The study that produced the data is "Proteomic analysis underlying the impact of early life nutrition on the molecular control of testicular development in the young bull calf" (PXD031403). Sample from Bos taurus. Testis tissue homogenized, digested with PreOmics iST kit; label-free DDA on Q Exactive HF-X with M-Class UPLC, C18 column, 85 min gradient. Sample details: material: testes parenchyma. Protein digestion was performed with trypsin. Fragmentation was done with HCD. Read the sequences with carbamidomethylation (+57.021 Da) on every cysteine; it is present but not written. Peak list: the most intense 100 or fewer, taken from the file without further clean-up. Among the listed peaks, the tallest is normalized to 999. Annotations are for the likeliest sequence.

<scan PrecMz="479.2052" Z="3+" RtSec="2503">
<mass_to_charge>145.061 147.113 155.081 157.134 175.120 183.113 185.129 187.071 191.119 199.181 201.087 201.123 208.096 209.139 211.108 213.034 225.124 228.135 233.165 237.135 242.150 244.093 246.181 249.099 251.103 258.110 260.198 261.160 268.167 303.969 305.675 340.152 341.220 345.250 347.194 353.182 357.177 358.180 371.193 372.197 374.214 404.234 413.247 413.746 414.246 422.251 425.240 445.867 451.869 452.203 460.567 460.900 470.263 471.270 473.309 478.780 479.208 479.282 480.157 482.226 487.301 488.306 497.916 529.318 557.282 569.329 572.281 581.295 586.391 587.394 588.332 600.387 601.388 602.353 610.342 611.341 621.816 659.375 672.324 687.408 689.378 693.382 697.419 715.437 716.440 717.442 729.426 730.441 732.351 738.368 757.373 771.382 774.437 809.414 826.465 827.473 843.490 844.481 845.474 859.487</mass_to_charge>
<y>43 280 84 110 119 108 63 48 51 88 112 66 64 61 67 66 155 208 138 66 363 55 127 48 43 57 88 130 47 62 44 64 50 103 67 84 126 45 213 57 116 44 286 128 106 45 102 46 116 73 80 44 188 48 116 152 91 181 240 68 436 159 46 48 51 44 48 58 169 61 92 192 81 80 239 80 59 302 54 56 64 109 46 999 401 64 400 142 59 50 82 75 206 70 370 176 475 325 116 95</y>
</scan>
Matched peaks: {"147.113": "y1", "479.208": "p+++", "260.198": "y2", "771.382": "y6", "672.324": "y5", "557.282": "y4"}
Top hit: EDAM[+15.9949]AMVDHCLK (fair, 70%) / EDAMAM[+15.9949]VDHCLK (speculative, 20%)
From protein: Matrin 3 (MATR3, A0AAA9TE63)
Protein positions: 543-554
Measured neutral mass: 1434.594 Da
Probable second peptide in the scan: LNEILQAR/2 at m/z 478.78, with y1 175.120, b2 228.135, b3 357.177, y3 374.214, b4 470.263, y4 487.301, y5 600.387, y6 729.426